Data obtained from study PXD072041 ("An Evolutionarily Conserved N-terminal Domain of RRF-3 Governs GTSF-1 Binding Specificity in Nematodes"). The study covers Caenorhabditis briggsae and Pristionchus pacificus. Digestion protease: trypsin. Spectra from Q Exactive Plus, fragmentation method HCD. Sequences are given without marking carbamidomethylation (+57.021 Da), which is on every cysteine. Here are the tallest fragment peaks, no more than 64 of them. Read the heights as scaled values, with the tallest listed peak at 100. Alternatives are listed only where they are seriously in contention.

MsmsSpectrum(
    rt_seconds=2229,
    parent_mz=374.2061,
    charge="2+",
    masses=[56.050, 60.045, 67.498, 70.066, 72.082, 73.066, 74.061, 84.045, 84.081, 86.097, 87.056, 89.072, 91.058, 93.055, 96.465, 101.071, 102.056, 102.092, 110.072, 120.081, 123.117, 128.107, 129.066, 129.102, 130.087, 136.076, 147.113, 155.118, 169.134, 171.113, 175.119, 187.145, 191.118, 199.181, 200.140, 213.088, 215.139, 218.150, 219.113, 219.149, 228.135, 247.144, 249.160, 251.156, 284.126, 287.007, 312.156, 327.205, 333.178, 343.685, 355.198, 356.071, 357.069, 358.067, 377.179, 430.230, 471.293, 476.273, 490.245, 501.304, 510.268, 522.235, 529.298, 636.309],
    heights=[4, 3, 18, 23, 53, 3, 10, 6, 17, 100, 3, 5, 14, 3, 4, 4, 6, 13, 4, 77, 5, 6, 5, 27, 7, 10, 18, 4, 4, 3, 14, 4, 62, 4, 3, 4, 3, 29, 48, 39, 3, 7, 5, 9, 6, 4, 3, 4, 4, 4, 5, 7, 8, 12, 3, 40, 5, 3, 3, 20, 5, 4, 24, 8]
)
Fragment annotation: 70.066 -> immonium P, 72.082 -> immonium V, 84.081 -> immonium K-NH3, 120.081 -> immonium F, 129.102 -> y1-H2O, 130.087 -> y1-NH3, 147.113 -> y1, 191.118 -> a2, 200.140 -> y2-H2O, 213.088 -> int PD, 218.150 -> y2, 219.113 -> b2, 219.149 -> int FV-CO, 247.144 -> int FV, 284.126 -> int PDA, 312.156 -> int VPD, 333.178 -> y3, 430.230 -> y4, 529.298 -> y5
Candidate peptides:
- AFVPDAK, very high, 98%
Elemental formula: C35H54N8O10; Monoisotopic mass: 746.3963 Da; Precursor error: +1.8 ppm; Explained intensity: 57%; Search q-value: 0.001; Source protein: Protein-lysine N-methyltransferase WBGene00092317 (WBGene00092317, A0A2A6CDI3); Location: 217-223; Taxon: Pristionchus pacificus; Precursor neutral mass: 746.398 Da; Order not shown by the fragments: A1-F2